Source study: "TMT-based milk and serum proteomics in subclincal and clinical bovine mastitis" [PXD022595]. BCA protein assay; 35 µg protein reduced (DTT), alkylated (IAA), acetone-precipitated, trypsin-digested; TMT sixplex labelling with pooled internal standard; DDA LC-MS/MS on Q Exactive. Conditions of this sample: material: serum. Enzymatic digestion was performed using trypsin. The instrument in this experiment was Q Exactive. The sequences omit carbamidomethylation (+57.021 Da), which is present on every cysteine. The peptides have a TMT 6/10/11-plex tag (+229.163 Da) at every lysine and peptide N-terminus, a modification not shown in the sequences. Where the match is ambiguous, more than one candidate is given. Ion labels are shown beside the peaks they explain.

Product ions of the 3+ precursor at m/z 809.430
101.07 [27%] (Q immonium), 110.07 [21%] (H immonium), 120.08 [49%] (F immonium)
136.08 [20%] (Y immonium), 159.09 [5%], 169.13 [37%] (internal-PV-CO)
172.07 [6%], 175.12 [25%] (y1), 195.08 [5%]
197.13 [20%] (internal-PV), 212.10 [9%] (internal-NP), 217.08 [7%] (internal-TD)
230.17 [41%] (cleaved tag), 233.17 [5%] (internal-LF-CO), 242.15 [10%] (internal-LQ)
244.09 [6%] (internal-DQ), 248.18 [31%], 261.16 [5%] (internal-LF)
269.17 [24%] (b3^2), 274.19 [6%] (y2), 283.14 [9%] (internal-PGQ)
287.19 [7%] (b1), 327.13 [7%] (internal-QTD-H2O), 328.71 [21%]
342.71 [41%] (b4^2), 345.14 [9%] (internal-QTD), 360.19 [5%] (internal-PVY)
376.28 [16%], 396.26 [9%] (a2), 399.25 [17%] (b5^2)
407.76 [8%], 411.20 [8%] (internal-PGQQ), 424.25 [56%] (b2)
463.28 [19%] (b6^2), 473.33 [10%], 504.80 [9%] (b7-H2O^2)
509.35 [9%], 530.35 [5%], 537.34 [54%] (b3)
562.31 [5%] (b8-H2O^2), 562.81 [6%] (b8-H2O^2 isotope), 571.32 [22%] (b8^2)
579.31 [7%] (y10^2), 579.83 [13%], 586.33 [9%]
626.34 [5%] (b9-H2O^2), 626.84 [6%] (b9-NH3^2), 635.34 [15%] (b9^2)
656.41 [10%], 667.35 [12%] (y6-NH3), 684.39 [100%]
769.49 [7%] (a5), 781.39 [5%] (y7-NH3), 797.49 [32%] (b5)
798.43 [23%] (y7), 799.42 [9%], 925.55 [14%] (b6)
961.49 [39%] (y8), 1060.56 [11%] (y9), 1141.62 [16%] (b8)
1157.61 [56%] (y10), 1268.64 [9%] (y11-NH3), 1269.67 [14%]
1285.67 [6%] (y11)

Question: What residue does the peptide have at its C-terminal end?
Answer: R, that is, arginine.

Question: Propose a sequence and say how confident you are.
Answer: GHLFLQTDQPVYNPGQQVR (0.99)

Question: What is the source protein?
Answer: Complement component 4A (C4A, A0AAA9S3H4), residues 139 to 157.